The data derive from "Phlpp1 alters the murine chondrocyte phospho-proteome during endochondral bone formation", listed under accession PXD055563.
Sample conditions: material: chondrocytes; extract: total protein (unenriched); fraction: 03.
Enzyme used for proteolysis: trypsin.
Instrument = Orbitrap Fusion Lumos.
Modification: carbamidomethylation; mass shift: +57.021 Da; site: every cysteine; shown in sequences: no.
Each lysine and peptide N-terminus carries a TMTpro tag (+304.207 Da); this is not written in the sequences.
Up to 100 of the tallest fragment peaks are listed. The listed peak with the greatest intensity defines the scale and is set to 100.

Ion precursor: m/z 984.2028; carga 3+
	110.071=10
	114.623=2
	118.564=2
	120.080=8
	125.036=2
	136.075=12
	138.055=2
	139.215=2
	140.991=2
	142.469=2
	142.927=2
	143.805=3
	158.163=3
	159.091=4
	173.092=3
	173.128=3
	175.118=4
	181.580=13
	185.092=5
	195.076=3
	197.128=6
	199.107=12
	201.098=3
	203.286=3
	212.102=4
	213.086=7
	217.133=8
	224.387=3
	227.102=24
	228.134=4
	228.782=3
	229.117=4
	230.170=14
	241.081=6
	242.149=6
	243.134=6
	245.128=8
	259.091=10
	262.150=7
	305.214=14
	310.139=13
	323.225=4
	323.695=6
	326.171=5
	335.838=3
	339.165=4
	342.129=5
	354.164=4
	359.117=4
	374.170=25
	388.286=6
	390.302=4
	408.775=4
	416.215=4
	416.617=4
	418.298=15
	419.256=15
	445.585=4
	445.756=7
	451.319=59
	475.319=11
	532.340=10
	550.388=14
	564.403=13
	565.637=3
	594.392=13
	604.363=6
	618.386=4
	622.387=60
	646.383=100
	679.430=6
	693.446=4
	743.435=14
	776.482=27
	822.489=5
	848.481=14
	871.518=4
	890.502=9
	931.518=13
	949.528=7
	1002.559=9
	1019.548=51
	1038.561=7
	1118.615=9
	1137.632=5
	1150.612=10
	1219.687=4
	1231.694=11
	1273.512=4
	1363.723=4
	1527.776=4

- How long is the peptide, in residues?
  Peptide length = 20 residues.

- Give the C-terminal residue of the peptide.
  K, that is, lysine.

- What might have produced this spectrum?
  * NLNPFEVLQIDPEVTDEEIK	0.99

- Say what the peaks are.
  451.319 (y1); 564.403 (y2); 693.446 (y3); 822.489 (y4); 1038.561 (y6); 1137.632 (y7); 1363.723 (y9); 419.256 (b1); 532.340 (b2); 646.383 (b3); 743.435 (b4); 890.502 (b5); 1019.548 (b6); 1118.615 (b7); 1231.694 (b8); 618.386 (a3); 326.171 (internal IDP); 342.129 (internal DPE); 374.170 (internal PFE); 120.080 (imm. F); 305.214 (intact tag)

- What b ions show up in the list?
  b1, b2, b3, b4, b5, b6, b7 and b8.